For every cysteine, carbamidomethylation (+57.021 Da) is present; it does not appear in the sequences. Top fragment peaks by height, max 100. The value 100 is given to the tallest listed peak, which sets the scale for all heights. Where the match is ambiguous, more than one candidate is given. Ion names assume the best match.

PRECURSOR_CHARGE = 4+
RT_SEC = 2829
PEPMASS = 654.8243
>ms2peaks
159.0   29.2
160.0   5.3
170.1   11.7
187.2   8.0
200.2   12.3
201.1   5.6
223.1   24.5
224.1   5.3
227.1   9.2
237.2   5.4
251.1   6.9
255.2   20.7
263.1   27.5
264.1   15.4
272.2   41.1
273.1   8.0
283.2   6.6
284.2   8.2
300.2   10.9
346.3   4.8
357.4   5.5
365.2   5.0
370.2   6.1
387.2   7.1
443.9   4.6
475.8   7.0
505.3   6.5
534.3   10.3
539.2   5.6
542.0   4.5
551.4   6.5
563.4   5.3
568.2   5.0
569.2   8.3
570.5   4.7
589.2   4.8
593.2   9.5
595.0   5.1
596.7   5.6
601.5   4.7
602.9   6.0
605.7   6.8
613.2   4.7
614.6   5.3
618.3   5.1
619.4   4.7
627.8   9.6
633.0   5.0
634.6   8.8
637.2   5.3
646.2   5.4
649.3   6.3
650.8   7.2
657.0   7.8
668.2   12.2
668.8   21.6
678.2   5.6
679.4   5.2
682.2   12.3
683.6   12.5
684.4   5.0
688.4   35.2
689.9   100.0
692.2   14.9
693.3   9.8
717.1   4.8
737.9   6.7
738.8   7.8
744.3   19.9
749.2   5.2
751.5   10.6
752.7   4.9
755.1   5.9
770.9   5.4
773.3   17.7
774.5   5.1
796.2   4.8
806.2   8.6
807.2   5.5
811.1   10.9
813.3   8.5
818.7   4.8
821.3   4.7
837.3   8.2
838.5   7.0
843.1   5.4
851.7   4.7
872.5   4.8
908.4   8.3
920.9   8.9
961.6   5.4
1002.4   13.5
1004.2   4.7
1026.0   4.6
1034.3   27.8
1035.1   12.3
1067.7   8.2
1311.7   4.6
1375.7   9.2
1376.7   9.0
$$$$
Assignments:
365.2 → y3 +AM[Oxidation]K
569.2 → y5 +GF
682.2 → y6 +L
813.3 → y7 +M
1375.7 → y12
688.4 → y12 2+
737.9 → y13 2+ +V
806.2 → y14 2+ +H
920.9 → y16 2+ +TQ
1034.3 → y18 2+ +PE
689.9 → y18 3+
744.3 → y19 3+ +Y
773.3 → y20 3+ +S
811.1 → y21 3+ +L
300.2 → b2 +WL
387.2 → b3 +S
683.6 → b17 3+
751.5 → b19 3+ +GF
272.2 → a2
159.0 → Imm-W
1376.7 → y12 iso1
What it could be:
  WLSYPETQHVPLSQHMLGFAM[Oxidation]K (0.98)
PTMs: oxidation on M21
Calculated monoisotopic mass: 2615.2665 Da
Mass error: +0.6 ppm
Matched intensity: 40%
Backbone bonds with an ion: 12 of 21
Protein: Cytochrome P450 20A1 (CYP20A1, Q6UW02)
Protein positions: 153-174
Observed mass: 2615.268 Da
Order not shown by the fragments: P5-E6, T7-Q8, P11-H15, G18-F19, A20-K22

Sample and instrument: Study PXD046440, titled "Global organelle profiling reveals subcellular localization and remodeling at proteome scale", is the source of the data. The study covers Homo sapiens and Human coronavirus OC43. Conditions of this sample: strain: HEK293; material: cells. Proteins were proteolysed with trypsin. Measured on Orbitrap Fusion Lumos (HCD). Fragments were measured at unit resolution, so match them within 0.5 m/z.